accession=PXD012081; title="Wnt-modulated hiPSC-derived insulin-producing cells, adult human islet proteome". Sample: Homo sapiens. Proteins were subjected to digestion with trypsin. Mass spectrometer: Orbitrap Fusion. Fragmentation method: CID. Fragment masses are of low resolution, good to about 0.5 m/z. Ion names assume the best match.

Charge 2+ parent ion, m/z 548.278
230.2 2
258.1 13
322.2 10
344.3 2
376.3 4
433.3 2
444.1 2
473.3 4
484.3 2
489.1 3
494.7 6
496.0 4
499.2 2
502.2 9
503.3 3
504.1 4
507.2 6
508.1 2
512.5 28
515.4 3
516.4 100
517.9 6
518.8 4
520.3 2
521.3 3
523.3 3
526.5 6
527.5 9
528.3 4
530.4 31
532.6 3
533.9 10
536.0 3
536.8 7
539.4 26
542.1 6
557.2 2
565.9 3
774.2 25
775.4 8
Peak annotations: 322.2 = y2, 489.1 = b2, 539.4 = prec-H2O^2+, 774.2 = b5, 775.4 = b5 iso1
Top candidate: [+229.1629]-QMVADM[+15.9949]R, 85% or something else, 15%
Mods: a TMT 6/10/11-plex tag on the N-terminus and oxidation on M6
Calculated monoisotopic mass: 1094.5415 Da
Intensity explained: 19%
Bond coverage: 2 of 6
Protein: Histone-lysine N-methyltransferase SETD1A (SETD1A, O15047)
Stretches of unproven order: Q1-M2, V3-D5, M6-R7